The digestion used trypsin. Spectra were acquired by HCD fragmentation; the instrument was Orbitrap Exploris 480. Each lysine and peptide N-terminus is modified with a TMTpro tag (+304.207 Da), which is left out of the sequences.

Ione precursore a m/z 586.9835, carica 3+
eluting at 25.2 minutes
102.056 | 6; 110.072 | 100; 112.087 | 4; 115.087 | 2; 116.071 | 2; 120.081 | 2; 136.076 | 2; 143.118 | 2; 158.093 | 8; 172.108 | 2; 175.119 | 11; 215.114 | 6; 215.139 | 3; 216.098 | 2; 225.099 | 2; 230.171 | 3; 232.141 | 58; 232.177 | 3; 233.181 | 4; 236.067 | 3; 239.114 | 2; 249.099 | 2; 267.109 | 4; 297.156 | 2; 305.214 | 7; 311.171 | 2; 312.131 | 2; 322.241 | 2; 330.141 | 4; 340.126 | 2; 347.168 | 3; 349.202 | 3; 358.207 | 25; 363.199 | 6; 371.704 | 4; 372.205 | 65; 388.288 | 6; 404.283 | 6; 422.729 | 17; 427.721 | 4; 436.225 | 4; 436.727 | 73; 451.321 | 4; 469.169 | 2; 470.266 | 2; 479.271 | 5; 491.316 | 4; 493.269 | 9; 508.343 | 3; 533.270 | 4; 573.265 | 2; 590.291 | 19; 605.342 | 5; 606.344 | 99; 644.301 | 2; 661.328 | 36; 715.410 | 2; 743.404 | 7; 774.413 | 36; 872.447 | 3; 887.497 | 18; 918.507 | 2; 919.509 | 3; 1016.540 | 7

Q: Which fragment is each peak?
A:
- 175.119: y1
- 232.141: y2
- 347.168: y3
- 533.270: y5
- 590.291: y6
- 661.328: y7
- 774.413: y8
- 887.497: y9
- 1016.540: y10
- 404.283: b1
- 491.316: b2
- 606.344: b3
- 743.404: b4
- 372.205: b4(2+)
- 872.447: b5
- 436.727: b5(2+)
- 493.269: b6(2+)
- 158.093: y1-17
- 215.114: y2-17
- 330.141: y3-17
- 573.265: y6-17
- 644.301: y7-17
- 363.199: b4-18(2+)
- 427.721: b5-18(2+)
- 715.410: a4
- 216.098: internal AGS
- 239.114: internal HE-28
- 249.099: internal HE-18
- 267.109: internal HE
- 340.126: internal SDH
- 469.169: internal SDHE
- 102.056: imm E
- 110.072: imm H
- 112.087: imm R-17
- 305.214: whole tag

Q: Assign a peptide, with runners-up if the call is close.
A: VSDHEILAGSVDGR
Reliability: 99%

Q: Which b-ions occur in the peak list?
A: b1, b2, b3, b4, b5 and b6.